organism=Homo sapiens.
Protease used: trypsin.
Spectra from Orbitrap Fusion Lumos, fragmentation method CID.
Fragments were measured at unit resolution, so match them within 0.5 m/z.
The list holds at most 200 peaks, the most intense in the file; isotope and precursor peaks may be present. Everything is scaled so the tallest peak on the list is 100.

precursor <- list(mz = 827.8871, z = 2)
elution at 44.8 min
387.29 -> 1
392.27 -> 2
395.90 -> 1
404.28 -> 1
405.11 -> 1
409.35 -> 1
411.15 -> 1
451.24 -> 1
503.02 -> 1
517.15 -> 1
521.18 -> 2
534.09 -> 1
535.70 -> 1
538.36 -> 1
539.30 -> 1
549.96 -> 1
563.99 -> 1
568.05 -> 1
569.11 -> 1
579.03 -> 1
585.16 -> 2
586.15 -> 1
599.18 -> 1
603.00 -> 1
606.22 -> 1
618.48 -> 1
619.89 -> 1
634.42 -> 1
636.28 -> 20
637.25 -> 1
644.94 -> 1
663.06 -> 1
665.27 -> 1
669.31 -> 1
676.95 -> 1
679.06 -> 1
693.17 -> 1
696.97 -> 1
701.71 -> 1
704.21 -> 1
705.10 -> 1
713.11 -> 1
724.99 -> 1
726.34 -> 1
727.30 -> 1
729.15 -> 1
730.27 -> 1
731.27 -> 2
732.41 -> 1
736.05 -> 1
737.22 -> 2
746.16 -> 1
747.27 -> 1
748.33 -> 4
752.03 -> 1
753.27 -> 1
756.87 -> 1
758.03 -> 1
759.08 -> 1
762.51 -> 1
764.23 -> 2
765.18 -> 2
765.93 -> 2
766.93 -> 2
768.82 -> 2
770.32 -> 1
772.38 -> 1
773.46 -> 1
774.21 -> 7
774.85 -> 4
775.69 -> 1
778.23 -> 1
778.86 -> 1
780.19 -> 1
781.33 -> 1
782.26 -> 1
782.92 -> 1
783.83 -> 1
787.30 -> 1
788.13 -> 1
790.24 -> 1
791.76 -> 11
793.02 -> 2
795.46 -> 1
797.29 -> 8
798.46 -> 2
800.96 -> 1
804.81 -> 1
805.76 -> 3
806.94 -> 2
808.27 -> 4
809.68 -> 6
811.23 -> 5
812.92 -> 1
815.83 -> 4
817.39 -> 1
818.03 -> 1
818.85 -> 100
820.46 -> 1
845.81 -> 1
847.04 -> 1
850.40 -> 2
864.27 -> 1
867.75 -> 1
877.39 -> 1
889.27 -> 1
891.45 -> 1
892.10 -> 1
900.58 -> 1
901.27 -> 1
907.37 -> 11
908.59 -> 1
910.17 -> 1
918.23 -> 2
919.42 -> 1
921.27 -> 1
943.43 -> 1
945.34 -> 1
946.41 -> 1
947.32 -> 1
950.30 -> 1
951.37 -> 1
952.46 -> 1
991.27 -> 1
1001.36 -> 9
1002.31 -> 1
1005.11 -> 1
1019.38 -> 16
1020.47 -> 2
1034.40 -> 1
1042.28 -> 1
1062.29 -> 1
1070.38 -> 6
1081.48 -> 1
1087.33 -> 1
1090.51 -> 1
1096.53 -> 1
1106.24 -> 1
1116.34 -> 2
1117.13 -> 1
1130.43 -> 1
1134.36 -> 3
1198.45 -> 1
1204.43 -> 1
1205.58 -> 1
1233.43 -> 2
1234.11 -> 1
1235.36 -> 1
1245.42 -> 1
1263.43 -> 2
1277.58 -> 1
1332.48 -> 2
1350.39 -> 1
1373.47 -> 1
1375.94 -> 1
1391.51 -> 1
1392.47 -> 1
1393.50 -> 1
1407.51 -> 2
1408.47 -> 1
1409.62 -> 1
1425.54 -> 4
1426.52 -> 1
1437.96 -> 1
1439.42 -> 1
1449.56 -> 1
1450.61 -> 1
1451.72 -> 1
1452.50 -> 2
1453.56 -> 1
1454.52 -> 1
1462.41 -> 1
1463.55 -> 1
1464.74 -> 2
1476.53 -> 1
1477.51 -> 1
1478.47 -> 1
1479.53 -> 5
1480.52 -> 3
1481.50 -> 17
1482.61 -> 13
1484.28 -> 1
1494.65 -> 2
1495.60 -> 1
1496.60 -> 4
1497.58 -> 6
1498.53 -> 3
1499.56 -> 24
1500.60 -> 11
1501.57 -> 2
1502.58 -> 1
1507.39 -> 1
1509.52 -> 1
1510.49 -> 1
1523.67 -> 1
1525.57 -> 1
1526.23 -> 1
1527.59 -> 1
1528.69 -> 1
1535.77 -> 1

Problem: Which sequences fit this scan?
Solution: [TMTpro]-SEDTGIYYC[Carbamidomethyl]SR (near certain)

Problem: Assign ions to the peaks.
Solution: 392.27 is b1; 585.16 is y4; 586.15 is y4 M+1; 636.28 is b3; 637.25 is b3 M+1; 737.22 is b4; 748.33 is y5; 818.85 is parent-H2O^2; 907.37 is b6; 1001.36 is y8-H2O; 1002.31 is y8-H2O M+1; 1019.38 is y8; 1020.47 is y8 M+1; 1070.38 is b7; 1134.36 is y9; 1263.43 is y10

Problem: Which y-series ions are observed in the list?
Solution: y4, y5, y8, y9 and y10.